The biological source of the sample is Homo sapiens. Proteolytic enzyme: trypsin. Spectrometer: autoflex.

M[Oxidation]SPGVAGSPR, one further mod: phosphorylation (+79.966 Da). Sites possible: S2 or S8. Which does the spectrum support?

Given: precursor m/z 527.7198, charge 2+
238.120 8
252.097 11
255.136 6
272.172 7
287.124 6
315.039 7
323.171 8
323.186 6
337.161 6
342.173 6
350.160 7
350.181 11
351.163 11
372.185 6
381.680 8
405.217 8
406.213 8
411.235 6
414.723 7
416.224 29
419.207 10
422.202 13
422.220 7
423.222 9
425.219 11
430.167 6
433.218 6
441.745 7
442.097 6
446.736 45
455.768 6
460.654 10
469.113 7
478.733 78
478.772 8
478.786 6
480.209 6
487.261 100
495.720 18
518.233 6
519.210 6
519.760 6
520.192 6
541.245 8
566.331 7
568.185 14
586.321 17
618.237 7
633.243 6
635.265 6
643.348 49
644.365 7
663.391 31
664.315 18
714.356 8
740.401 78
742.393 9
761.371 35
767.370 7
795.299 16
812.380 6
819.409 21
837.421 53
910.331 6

Evidence: y5 at 487.261, y7 at 643.348 and y8 at 740.401. Fits S2. Does not fit S8. The modified site is S2, giving M[Oxidation]S[Phospho]PGVAGSPR.

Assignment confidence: 0.99
Ions assigned: y2 = 272.172 | y4 = 416.224 | y5 = 487.261 | y6 = 586.321 | y7 = 643.348 | y8 = 740.401 | b2 = 315.039 | b4 = 469.113 | b5 = 568.185 | y3-17 = 342.173 | y9-98^2 = 405.217 | b6-98 = 541.245 | parent-98^2 = 478.733 | parent-64^2 = 495.720 | parent-17^2 = 519.210